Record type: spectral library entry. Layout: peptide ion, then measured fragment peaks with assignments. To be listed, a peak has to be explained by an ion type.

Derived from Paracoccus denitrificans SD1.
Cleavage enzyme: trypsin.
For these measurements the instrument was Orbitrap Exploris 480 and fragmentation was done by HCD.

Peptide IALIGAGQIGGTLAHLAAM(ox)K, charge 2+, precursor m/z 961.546
<pre>
mass=157.134, height=12 = a2
mass=171.113, height=8 = internal IG
mass=185.128, height=56 = b2
mass=186.086, height=8 = internal GQ
mass=199.181, height=12 = internal LI-28
mass=227.175, height=25 = internal LI
mass=242.150, height=10 = internal QI
mass=294.149, height=12 = y2
mass=298.212, height=100 = b3
mass=355.233, height=21 = internal ALIG
mass=365.185, height=11 = y3
mass=436.222, height=27 = y4
mass=468.316, height=9 = b5
mass=622.366, height=8 = y6-64
mass=686.367, height=13 = y6
mass=692.379, height=8 = y14(2+)
mass=724.432, height=35 = b8
mass=756.402, height=35 = y16(2+)
mass=812.945, height=32 = y17(2+)
mass=837.508, height=11 = b9
mass=869.491, height=25 = y18(2+)
mass=952.540, height=9 = p-18(2+)
mass=1021.576, height=33 = y11-64
mass=1028.543, height=13 = y10
mass=1085.576, height=98 = y11
mass=1134.661, height=10 = y12-64
mass=1198.672, height=50 = y12
mass=1326.736, height=11 = y13
mass=1383.743, height=53 = y14
mass=1447.797, height=36 = y16-64
mass=1454.769, height=20 = y15
mass=1511.793, height=64 = y16
</pre>
Estimated confidence: high, 99%